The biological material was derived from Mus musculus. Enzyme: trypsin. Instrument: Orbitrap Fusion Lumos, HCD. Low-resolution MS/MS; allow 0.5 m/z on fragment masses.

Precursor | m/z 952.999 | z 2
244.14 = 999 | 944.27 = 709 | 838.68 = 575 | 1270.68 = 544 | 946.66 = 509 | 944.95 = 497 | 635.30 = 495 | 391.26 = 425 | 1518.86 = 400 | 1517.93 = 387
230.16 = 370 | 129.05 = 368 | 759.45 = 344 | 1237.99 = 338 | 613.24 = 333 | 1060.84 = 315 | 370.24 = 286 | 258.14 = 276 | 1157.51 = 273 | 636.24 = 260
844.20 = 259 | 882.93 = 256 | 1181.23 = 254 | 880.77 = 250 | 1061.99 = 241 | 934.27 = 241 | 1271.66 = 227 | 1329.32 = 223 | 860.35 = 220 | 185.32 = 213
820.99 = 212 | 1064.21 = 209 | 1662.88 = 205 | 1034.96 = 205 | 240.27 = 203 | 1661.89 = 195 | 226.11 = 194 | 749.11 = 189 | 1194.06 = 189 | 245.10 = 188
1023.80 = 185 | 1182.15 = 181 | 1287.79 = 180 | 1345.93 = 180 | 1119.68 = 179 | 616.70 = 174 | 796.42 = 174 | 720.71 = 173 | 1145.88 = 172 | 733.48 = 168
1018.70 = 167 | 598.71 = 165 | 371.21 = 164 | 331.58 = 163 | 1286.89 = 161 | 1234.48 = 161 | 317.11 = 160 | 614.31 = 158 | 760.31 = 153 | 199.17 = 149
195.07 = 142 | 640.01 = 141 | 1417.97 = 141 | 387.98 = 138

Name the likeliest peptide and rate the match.
TQSAPDKDKWLPFFPK, 0.99

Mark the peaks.
129.05 is y1-H2O+, 226.11 is y2-H2O+, 230.16 is b2+, 244.14 is y2+, 317.11 is b3+, 370.24 is b4-H2O+, 387.98 is b4+, 391.26 is y3+, 635.30 is y5+, 636.24 is y5+ iso1, 759.45 is y12++, 838.68 is y14++, 944.27 is prec-H2O++, 944.95 is prec-NH3++, 1157.51 is b10+, 1270.68 is b11+, 1271.66 is b11+ iso1, 1287.79 is y10-H2O+, 1517.93 is y12+, 1518.86 is y12+ iso1, 1661.89 is b14+, 1662.88 is b14+ iso1

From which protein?
Rho guanine nucleotide exchange factor 11 (Arhgef11, Q68FM7), residues 539 to 554.

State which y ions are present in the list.
y2, y3, y5, y12 and y14.

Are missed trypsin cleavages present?
Yes, 2: after K7 and K9.